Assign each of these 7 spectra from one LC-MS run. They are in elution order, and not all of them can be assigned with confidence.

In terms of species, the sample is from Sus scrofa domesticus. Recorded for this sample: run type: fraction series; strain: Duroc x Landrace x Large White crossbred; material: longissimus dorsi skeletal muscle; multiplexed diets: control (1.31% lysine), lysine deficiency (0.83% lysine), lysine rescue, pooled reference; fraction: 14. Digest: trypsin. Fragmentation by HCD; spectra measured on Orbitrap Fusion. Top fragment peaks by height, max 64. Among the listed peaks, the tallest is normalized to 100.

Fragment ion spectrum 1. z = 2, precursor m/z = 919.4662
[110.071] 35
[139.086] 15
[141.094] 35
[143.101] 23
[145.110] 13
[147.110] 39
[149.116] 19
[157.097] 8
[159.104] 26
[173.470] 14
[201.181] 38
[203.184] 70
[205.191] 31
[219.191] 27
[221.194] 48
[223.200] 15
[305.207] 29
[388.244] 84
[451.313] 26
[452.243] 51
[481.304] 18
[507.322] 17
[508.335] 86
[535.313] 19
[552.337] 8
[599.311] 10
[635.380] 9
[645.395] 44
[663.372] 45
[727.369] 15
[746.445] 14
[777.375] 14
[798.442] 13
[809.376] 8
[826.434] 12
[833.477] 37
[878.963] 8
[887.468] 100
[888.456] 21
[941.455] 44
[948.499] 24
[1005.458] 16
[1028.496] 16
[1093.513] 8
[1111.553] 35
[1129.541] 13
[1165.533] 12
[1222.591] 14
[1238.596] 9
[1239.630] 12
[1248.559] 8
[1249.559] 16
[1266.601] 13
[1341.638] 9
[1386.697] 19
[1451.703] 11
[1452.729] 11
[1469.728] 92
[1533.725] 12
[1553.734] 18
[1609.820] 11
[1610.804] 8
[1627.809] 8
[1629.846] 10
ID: (itraq8)-M(ox)FQYDSTHGK(itraq8)
Assignment confidence: 0.99
PTMs: an iTRAQ 8-plex tag on the N-terminus, oxidation on M1 and an iTRAQ 8-plex tag on K10
Calculated monoisotopic mass: 1836.9290 Da
Mass error: -6.1 ppm
Share of listed intensity explained: 44%
Peptide ends: one end was not made by the enzyme
Assignments:
  110.071 imm(H)
  451.313 y1+
  452.243 b1+
  508.335 y2+
  535.313 b2-CH4SO+
  599.311 b2+
  645.395 y3+
  663.372 b3-CH4SO+
  727.369 b3+
  746.445 y4+
  826.434 b4-CH4SO+
  833.477 y5+
  887.468 prec-CH4SO++
  941.455 b5-CH4SO+
  948.499 y6+
  1005.458 b5+
  1028.496 b6-CH4SO+
  1111.553 y7+
  1129.541 b7-CH4SO+
  1222.591 y8-NH3+
  1239.630 y8+
  1266.601 b8-CH4SO+
  1386.697 y9+

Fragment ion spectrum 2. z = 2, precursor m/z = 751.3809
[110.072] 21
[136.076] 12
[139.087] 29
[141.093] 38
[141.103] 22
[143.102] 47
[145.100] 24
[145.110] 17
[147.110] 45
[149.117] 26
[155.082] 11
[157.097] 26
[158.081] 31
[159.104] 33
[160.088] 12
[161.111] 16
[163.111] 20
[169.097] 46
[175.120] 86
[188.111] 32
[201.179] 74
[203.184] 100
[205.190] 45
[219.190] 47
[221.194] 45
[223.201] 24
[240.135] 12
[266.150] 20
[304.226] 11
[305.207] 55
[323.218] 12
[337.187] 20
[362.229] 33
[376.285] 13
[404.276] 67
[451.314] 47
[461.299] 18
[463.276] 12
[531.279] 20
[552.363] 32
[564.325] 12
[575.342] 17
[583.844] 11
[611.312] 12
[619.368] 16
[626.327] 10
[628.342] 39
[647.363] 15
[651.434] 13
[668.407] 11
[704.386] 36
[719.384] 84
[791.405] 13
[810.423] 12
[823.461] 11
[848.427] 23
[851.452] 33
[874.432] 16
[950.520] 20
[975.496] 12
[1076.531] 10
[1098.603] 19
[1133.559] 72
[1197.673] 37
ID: (itraq8)-GTTM(ox)YPGIADR
Assignment confidence: 0.85
PTMs: an iTRAQ 8-plex tag on the N-terminus and oxidation on M4
Calculated monoisotopic mass: 1500.7549 Da
Mass error: -5.1 ppm
Share of listed intensity explained: 21%
Peptide ends: one end was not made by the enzyme
Assignments:
  136.076 imm(Y)
  175.120 y1+
  266.150 y5++
  362.229 b1+
  463.276 b2+
  531.279 y5+
  564.325 b3+
  611.312 y6-NH3+
  628.342 y6+
  647.363 b4-CH4SO+
  719.384 prec-CH4SO++
  791.405 y7+
  874.432 b5+
  975.496 y9-CH4SO+
  1076.531 y10-CH4SO+

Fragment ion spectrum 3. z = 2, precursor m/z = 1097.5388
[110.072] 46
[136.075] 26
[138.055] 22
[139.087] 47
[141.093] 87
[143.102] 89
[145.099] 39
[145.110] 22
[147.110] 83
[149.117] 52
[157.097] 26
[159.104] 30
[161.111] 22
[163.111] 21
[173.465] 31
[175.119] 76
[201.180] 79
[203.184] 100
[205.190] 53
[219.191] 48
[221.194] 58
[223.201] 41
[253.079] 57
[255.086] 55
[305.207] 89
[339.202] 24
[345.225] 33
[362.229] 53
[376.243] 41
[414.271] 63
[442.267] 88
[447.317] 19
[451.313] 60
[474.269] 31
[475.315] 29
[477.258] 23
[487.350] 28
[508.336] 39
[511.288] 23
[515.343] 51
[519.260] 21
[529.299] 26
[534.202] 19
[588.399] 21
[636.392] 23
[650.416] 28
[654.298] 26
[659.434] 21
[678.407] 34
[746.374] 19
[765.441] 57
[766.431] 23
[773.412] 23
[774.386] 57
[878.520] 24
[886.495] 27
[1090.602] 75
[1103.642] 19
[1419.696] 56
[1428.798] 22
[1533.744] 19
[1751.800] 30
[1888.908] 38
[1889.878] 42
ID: (itraq8)-HSMNPFC(cam)EIAVEEAVR at M+1
Assignment confidence: 0.99
PTMs: an iTRAQ 8-plex tag on the N-terminus and carbamidomethylation on C7
Calculated monoisotopic mass: 2192.0661 Da
Share of listed intensity explained: 24%
Assignments:
  110.072 imm(H)
  175.119 y1+
  345.225 y3+
  414.271 a1+
  442.267 b1+
  474.269 y4+
  511.288 b2-H2O+
  529.299 b2+
  534.202 internal PFC(cam)E
  654.298 b8++
  773.412 y7+
  774.386 b4+
  886.495 y8+
  1419.696 y12+
  1533.744 y13+
  1751.800 y15+

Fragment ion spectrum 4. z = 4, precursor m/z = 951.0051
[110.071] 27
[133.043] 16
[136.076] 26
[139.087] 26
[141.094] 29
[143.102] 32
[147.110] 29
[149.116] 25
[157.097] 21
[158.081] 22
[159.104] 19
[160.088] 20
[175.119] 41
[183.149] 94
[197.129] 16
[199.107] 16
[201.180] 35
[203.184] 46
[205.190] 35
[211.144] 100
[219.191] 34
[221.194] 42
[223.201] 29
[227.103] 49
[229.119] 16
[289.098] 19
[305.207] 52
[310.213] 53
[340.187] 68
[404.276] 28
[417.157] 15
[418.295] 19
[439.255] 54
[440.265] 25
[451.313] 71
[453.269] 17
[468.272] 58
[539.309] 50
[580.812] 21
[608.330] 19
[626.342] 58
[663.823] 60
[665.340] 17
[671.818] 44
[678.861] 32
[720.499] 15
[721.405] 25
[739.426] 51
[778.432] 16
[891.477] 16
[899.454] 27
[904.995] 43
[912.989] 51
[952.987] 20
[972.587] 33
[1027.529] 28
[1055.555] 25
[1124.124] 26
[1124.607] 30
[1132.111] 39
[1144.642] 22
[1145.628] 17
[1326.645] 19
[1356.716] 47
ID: (itraq8)-YASIC(cam)QQNGIVPIVEP(ox)EILPDGDHDLK(itraq8)R
Assignment confidence: 0.40
Other contenders: (itraq8)-YASIC(cam)QQNGIVP(ox)IVEPEILPDGDHDLK(itraq8)R, 0.25
Assignments under the best match:
  110.071 imm(H)
  133.043 imm(C(cam))
  136.076 imm(Y)
  175.119 y1+
  310.213 internal IVP
  439.255 internal PIVE
  453.269 internal EILP
  468.272 b1+
  539.309 b2+
  608.330 b3-H2O+
  626.342 b3+
  678.861 y9++
  720.499 y3+
  721.405 b4-H2O+
  739.426 b4+
  899.454 b5+
  912.989 y13++
  972.587 y5+
  1027.529 b6+
  1132.111 y17++
  1144.642 y7+
  1326.645 b9+
  1356.716 y9+

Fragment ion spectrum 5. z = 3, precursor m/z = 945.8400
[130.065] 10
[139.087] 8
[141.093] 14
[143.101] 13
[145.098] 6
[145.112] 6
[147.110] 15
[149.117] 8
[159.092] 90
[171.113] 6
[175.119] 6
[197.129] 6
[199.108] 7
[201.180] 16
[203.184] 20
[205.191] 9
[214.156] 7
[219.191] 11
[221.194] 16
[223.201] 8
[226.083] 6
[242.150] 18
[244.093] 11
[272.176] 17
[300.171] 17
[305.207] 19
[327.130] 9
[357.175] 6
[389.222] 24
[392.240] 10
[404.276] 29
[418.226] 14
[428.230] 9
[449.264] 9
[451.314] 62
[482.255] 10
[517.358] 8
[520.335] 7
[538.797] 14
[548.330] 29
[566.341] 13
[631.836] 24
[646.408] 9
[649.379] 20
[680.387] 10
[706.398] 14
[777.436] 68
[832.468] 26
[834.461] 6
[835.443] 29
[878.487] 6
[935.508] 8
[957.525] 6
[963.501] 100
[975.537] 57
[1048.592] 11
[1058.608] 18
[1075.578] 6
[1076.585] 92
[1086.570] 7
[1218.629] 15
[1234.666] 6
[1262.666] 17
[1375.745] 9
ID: (itraq8)-SGVTGEQIWLQINEPTPNDK(itraq8) at M+1
Assignment confidence: 0.98
PTMs: an iTRAQ 8-plex tag on the N-terminus and an iTRAQ 8-plex tag on K20
Calculated monoisotopic mass: 2833.5071 Da
Share of listed intensity explained: 70%
Assignments:
  159.092 imm(W)
  171.113 internal PT-CO
  199.108 internal PT
  214.156 internal QI-CO
  226.083 internal NE-H2O
  242.150 internal QI
  244.093 internal NE
  272.176 internal IW-CO
  300.171 internal IW
  327.130 internal PND
  357.175 internal INE
  389.222 y4++
  392.240 b1+
  428.230 internal QIW
  449.264 b2+
  451.314 y1+
  520.335 a3+
  548.330 b3+
  566.341 y2+
  649.379 b4+
  680.387 y3+
  706.398 b5+
  777.436 y4+
  835.443 b6+
  878.487 y5+
  935.508 a7+
  957.525 y6-H2O+
  963.501 b7+
  975.537 y6+
  1048.592 a8+
  1076.585 b8+
  1086.570 y7-H2O+
  1218.629 y8+
  1234.666 a9+
  1262.666 b9+
  1375.745 b10+

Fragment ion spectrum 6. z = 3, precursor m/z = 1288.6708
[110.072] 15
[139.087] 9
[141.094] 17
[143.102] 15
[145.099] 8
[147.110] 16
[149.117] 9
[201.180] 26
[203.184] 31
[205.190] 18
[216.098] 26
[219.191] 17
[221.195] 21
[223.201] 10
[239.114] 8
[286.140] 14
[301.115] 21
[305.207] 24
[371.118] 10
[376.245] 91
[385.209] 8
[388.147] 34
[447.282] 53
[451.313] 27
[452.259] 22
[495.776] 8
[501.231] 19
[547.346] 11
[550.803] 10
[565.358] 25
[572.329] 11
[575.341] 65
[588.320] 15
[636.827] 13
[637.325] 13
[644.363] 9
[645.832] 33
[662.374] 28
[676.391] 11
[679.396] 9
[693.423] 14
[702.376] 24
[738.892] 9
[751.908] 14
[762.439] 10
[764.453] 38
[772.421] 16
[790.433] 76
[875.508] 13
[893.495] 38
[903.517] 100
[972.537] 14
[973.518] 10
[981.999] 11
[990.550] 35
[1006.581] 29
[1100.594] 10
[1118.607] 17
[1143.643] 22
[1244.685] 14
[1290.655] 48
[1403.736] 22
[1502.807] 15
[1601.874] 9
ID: (itraq8)-AAQSQLSQGDLVVAIDGVNTDTMTHLEAQNK(itraq8) at M+1
Assignment confidence: 0.98
PTMs: an iTRAQ 8-plex tag on the N-terminus and an iTRAQ 8-plex tag on K31
Calculated monoisotopic mass: 3861.9992 Da
Share of listed intensity explained: 70%
Assignments:
  110.072 imm(H)
  216.098 internal QS
  239.114 internal TH
  286.140 internal GDL
  301.115 internal QGD
  376.245 b1+
  385.209 internal GDLV
  388.147 internal SQGD
  447.282 b2+
  451.313 y1+
  547.346 a3+
  565.358 y2+
  572.329 y7++
  575.341 b3+
  644.363 b4-H2O+
  662.374 b4+
  676.391 y3-NH3+
  693.423 y3+
  738.892 y10++
  762.439 a5+
  764.453 y4+
  772.421 b5-H2O+
  790.433 b5+
  893.495 y5+
  903.517 b6+
  972.537 b7-H2O+
  973.518 b7-NH3+
  981.999 y15++
  990.550 b7+
  1006.581 y6+
  1100.594 b8-H2O+
  1118.607 b8+
  1143.643 y7+
  1244.685 y8+
  1290.655 b10+
  1403.736 b11+
  1502.807 b12+
  1601.874 b13+

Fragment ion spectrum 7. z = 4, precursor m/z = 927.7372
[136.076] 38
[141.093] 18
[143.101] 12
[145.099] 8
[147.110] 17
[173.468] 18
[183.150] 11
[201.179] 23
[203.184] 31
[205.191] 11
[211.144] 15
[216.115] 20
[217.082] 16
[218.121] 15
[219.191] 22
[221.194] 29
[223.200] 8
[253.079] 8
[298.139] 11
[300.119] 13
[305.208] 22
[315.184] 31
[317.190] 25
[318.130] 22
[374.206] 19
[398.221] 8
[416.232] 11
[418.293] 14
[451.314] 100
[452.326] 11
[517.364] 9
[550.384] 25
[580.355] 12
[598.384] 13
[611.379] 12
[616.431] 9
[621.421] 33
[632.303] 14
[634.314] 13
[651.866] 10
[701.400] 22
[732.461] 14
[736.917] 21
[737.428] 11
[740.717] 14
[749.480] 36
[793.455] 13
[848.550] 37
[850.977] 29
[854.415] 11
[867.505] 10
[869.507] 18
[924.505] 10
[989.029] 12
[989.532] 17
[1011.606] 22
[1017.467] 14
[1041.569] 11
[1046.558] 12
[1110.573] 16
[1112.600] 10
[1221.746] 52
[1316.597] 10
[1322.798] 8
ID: (itraq8)-EK(itraq8)LC(cam)YVALDFENEMATAASSSSLEK(itraq8) at M+2
Assignment confidence: 0.98
PTMs: an iTRAQ 8-plex tag on the N-terminus, an iTRAQ 8-plex tag on K2, carbamidomethylation on C4 and an iTRAQ 8-plex tag on K25
Calculated monoisotopic mass: 3704.9045 Da
Share of listed intensity explained: 31%
Assignments:
  136.076 imm(Y)
  451.314 y1+
  580.355 y2+
  651.866 b5++
  701.400 b6++
  736.917 b7++
  793.455 b8++
  848.550 b2-H2O+
  850.977 b9++
  867.505 y5+
  924.505 b10++
  989.029 b11++
  989.532 b11++ iso1
  1041.569 y7+
  1110.573 b13++
  1112.600 y8+